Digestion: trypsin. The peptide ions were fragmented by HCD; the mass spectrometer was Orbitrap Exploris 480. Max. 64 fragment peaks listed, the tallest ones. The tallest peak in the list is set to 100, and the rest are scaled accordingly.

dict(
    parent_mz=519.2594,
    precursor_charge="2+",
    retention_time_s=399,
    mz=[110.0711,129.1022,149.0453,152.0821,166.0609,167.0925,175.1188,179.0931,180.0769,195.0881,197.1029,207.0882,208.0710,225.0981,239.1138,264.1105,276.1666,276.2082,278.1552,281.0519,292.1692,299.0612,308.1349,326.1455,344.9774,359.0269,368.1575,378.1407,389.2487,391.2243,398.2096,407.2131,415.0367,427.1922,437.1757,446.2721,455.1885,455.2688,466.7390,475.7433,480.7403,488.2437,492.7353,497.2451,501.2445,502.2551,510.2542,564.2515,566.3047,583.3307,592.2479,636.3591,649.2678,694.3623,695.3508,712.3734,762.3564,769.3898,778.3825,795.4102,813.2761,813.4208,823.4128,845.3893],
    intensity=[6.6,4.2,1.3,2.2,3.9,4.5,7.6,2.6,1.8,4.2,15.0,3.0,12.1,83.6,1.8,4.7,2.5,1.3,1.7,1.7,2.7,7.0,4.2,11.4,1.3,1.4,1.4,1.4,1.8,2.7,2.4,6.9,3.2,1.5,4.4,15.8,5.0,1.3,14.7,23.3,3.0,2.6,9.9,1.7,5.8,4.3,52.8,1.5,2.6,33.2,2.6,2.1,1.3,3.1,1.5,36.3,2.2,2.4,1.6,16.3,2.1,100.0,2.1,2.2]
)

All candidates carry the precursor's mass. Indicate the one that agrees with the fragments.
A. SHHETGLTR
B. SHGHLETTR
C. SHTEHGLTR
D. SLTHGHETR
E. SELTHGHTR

Final answer: C, SHTEHGLTR.

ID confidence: 99%
Fragment ions:
110.0711,imm(H)
167.0925,int(HG-28)
175.1188,y1
195.0881,int(HG)
197.1029,a2
207.0882,b2-18
225.0981,b2
239.1138,int(HT)
276.1666,y2
292.1692,y5^2+
308.1349,b3-18
326.1455,b3
368.1575,int(HTE)
389.2487,y3
398.2096,y7-18^2+
407.2131,y7^2+
427.1922,a4
437.1757,b4-18
446.2721,y4
455.1885,b4
466.7390,y8-18^2+
475.7433,y8^2+
510.2542,p-18^2+
564.2515,a5
566.3047,y5-17
583.3307,y5
592.2479,b5
649.2678,b6
694.3623,y6-18
695.3508,y6-17
712.3734,y6
762.3564,b7
795.4102,y7-18
813.4208,y7
845.3893,b8-18